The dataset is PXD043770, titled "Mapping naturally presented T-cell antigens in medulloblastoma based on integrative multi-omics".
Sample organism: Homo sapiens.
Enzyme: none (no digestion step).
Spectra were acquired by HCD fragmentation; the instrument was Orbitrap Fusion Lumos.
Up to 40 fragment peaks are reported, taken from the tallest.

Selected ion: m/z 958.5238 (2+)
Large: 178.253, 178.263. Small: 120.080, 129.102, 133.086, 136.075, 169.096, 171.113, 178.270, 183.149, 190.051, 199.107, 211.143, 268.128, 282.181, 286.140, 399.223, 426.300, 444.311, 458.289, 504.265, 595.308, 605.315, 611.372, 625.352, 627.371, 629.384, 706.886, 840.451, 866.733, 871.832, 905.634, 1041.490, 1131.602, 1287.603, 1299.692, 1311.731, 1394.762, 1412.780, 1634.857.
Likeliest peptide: IPAPTDLKFTQVTPTSLS
Match confidence: 0.90
Molecular formula: C87H142N20O28 | Monoisotopic mass: 1915.0302 Da | Precursor error: +1.5 ppm | Protein: Fibronectin (FN1, P02751) | Protein positions: 1813-1830 | Species: Homo sapiens | Observed mass: 1915.033 Da
Annotated peaks: 120.080 (imm. F) | 183.149 (a2) | 211.143 (b2) | 282.181 (b3) | 504.265 (y5) | 595.308 (b6) | 605.315 (y6) | 706.886 (b13++) | 840.451 (b16-H2O++) | 1311.731 (b12) | 1394.762 (b13-H2O) | 1412.780 (b13) | 1634.857 (y15)